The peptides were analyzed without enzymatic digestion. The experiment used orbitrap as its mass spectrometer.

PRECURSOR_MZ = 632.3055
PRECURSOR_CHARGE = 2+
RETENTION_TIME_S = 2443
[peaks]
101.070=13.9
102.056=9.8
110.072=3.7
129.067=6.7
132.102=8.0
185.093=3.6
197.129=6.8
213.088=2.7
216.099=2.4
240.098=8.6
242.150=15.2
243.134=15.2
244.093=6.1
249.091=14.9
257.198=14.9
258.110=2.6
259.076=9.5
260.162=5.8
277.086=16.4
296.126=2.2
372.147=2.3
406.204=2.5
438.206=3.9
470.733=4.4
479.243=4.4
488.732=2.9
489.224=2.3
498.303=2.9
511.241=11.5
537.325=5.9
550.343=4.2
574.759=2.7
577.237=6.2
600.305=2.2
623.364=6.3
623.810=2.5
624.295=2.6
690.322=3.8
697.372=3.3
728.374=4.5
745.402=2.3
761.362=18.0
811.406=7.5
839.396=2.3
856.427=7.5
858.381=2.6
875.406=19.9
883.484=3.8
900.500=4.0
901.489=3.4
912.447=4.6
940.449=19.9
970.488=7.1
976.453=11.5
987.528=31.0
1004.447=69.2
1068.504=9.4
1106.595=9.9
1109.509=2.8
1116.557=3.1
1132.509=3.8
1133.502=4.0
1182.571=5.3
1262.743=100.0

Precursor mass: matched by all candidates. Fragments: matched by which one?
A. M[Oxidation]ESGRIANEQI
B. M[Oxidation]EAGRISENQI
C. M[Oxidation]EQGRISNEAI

A, peptide M[Oxidation]ESGRIANEQI. Matched ions (b and y): 13 for A, 8 for B and 5 for C.

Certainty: very high, 99%
Marked peaks:
132.102	y1 +I
260.162	y2 +Q
900.500	y8
987.528	y9 +S
1116.557	y10 +E
277.086	b2 +M[Oxidation]E
577.237	b5 +SGR
690.322	b6 +I
761.362	b7 +A
875.406	b8 +N
438.206	b8²⁺
1004.447	b9 +E
1132.509	b10 +Q
242.150	y2-H2O
243.134	y2-NH3
970.488	y9-NH3
213.088	b2-CH4SO
259.076	b2-H2O
811.406	b8-CH4SO
858.381	b8-NH3
940.449	b9-CH4SO
1068.504	b10-CH4SO
249.091	a2
976.453	a9
600.305	parent-CH4SO²⁺
216.099	int. NE-CO
240.098	int. EQ-H2O
244.093	int. NE
258.110	int. EQ
101.070	imm Q
102.056	imm E
1133.502	b10 iso1